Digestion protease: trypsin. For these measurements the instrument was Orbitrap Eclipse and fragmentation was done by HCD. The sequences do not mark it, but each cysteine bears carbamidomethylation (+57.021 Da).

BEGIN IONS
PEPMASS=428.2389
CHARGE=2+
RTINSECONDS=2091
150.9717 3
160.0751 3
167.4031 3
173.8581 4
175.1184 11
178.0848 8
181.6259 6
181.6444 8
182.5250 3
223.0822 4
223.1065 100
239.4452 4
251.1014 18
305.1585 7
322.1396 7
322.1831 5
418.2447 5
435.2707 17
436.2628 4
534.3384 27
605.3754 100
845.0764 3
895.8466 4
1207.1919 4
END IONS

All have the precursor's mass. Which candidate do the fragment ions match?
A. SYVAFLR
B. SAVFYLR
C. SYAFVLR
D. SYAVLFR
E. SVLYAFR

Best fit: D
Series b and y, matched ions: 4 for A, 1 for B, 5 for C, 7 for D and 2 for E.

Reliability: 0.99
Peak annotations:
m/z 605.3754: y5
m/z 223.1065: a2
m/z 534.3384: y4
m/z 251.1014: b2
m/z 435.2707: y3
m/z 175.1184: y1
m/z 305.1585: y2-17
m/z 322.1396: b3
m/z 322.1831: y2
m/z 418.2447: y3-17